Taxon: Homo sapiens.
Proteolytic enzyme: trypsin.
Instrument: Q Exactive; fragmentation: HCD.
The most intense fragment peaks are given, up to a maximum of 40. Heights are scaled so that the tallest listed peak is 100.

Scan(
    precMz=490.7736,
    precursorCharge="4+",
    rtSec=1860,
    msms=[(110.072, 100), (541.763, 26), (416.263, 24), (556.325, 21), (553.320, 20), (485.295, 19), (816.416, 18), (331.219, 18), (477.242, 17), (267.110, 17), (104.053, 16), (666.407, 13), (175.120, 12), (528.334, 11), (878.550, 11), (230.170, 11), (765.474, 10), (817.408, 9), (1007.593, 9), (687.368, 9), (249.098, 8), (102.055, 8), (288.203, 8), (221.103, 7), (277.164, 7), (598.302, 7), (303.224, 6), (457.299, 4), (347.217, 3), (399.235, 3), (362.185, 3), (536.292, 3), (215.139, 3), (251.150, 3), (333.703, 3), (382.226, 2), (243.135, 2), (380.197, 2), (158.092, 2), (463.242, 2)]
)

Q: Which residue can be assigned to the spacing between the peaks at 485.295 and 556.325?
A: Gap: 71.030 | Match: alanine (A) | Residue mass: 71.037

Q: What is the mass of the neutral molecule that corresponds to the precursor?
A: Take the m/z, subtract 1.00728, multiply what remains by 4, and you get 1959.065 Da.

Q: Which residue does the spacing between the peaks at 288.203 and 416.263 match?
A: Spacing 128.060 -> glutamine (Q), residue mass 128.059.

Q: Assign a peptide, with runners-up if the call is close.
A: [+229.1629]-TPGAMEHELVLHQLR (99%)

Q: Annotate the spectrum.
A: 175.120 -> y1, 288.203 -> y2, 416.263 -> y3, 553.320 -> y4, 277.164 -> y4^2, 666.407 -> y5, 333.703 -> y5^2, 765.474 -> y6, 878.550 -> y7, 1007.593 -> y8, 382.226 -> y9^3, 331.219 -> b1, 485.295 -> b3, 556.325 -> b4, 687.368 -> b5, 816.416 -> b6, 477.242 -> b7^2, 541.763 -> b8^2, 598.302 -> b9^2, 158.092 -> y1-17, 399.235 -> y3-17, 536.292 -> y4-17, 303.224 -> a1, 457.299 -> a3, 528.334 -> a4, 215.139 -> EL-28 internal, 243.135 -> EL internal, 249.098 -> EH-18 internal, 251.150 -> LH internal, 267.110 -> EH internal, 102.055 -> imm(E), 104.053 -> imm(M), 110.072 -> imm(H), 230.170 -> intact tag